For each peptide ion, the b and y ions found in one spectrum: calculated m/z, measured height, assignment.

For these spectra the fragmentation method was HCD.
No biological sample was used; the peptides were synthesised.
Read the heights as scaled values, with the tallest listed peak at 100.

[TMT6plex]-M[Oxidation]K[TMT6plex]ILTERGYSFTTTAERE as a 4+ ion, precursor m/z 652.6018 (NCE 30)
x=148.060 int=33 id=y1+
x=304.162 int=100 id=y2+
x=367.735 int=22 id=b2++
x=424.277 int=22 id=b3++
x=433.204 int=22 id=y3+
x=449.613 int=44 id=b7+++
x=480.819 int=11 id=b4++
x=504.241 int=33 id=y4+
x=551.985 int=11 id=b10+++
x=595.865 int=22 id=b6++
x=601.008 int=22 id=b11+++
x=605.289 int=56 id=y5+
x=634.690 int=33 id=b12+++
x=668.373 int=33 id=b13+++
x=702.055 int=22 id=b14+++
x=706.337 int=56 id=y6+
x=709.339 int=22 id=y12++
x=744.401 int=56 id=y17+++
x=768.749 int=22 id=b16+++
x=807.384 int=33 id=y7+
x=937.468 int=11 id=y16++
x=954.453 int=11 id=y8+

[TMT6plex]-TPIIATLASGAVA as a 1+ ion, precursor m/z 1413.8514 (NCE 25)
x=331.218 int=18 id=b1+
x=541.355 int=14 id=b3+
x=654.439 int=27 id=b4+
x=725.476 int=29 id=b5+
x=826.524 int=34 id=b6+
x=939.608 int=53 id=b7+
x=1010.645 int=71 id=b8+
x=1097.677 int=48 id=b9+
x=1154.698 int=18 id=b10+
x=1225.735 int=82 id=b11+
x=1324.804 int=100 id=b12+

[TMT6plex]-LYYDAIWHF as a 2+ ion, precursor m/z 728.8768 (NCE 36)
x=166.086 int=53 id=y1+
x=303.145 int=35 id=y2+
x=343.254 int=12 id=b1+
x=489.224 int=6 id=y3+
x=506.318 int=11 id=b2+
x=669.381 int=8 id=b3+
x=784.408 int=78 id=b4+
x=855.445 int=100 id=b5+
x=968.529 int=70 id=b6+
x=1154.608 int=11 id=b7+

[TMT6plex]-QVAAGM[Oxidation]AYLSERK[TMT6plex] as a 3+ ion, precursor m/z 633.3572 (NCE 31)
x=266.692 int=78 id=y2++
x=331.213 int=9 id=y3++
x=358.229 int=92 id=b1+
x=374.729 int=6 id=y4++
x=376.276 int=37 id=y1+
x=431.271 int=10 id=y5++
x=457.297 int=47 id=b2+
x=512.803 int=10 id=y6++
x=528.334 int=29 id=b3+
x=548.322 int=28 id=y7++
x=599.371 int=22 id=b4+
x=650.350 int=14 id=y9++
x=656.393 int=31 id=b5+
x=685.869 int=20 id=y10++
x=721.387 int=57 id=y11++
x=748.451 int=10 id=y4+
x=761.898 int=11 id=b12++
x=770.921 int=100 id=y12++
x=861.536 int=10 id=y5+
x=874.465 int=39 id=b7+
x=1024.599 int=6 id=y6+
x=1037.529 int=14 id=b8+
x=1150.613 int=7 id=b9+
x=1366.687 int=10 id=b11+